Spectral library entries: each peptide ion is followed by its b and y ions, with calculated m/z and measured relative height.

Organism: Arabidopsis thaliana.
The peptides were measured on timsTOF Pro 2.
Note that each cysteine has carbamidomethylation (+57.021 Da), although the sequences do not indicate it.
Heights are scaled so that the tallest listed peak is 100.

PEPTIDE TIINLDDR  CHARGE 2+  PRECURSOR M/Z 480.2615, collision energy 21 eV
- 328.2231|100 b3
- 405.1729|70 y3
- 518.2569|70 y4
- 632.2998|55 y5
- 745.3839|97 y6

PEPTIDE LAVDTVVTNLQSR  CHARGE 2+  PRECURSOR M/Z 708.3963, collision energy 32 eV
- 500.2715|99 b5
- 599.3399|96 b6
- 617.3365|68 y5
- 698.4083|74 b7
- 718.3842|37 y6
- 817.4526|100 y7
- 916.5211|36 y8
- 1026.5830|17 b10
- 1132.5957|79 y10

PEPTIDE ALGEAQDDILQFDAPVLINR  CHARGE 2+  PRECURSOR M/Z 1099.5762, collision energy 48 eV
- 402.2459|100 y3
- 442.2296|76 b5
- 515.3300|79 y4
- 614.3984|15 y5
- 711.4512|12 y6
- 800.3421|15 b8
- 897.5153|62 y8
- 913.4261|17 b9
- 1026.5103|78 b10
- 1044.5836|78 y9
- 1172.6422|58 y10
- 1285.7263|32 y11
- 1301.6372|64 b12
- 1584.7540|54 b15
- 1683.8224|34 b16

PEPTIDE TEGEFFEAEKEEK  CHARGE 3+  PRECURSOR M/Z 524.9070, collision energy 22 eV
- 203.1026|88 y3++
- 231.0975|100 b2
- 417.1616|61 b4
- 533.2930|62 y4
- 578.7797|43 y9++
- 671.8117|95 y11++
- 733.3727|44 y6
- 736.3330|76 y12++
- 862.4153|43 y7
- 1009.4836|26 y8
- 1156.5521|41 y9

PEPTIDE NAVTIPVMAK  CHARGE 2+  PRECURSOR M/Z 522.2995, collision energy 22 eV
- 349.1904|56 y3
- 545.3116|78 y5
- 658.3956|55 y6
- 759.4433|100 y7
- 858.5117|90 y8
- 929.5488|26 y9

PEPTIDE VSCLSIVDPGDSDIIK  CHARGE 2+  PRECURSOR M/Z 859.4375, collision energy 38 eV
- 347.1384|48 b3
- 460.2224|76 b4
- 547.2545|69 b5
- 660.3385|33 b6
- 759.4069|36 b7
- 844.4411|86 y8
- 874.4339|36 b8
- 959.4680|28 y9
- 1058.5364|100 y10
- 1171.6205|64 y11
- 1258.6525|8 y12

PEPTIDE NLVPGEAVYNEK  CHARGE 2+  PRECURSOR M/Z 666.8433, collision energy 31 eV
- 228.1343|21 b2
- 327.2027|41 b3
- 390.1983|26 y3
- 553.2617|38 y4
- 652.3301|41 y5
- 852.4098|29 y7
- 909.4312|32 y8
- 1006.4840|100 y9
- 1105.5524|23 y10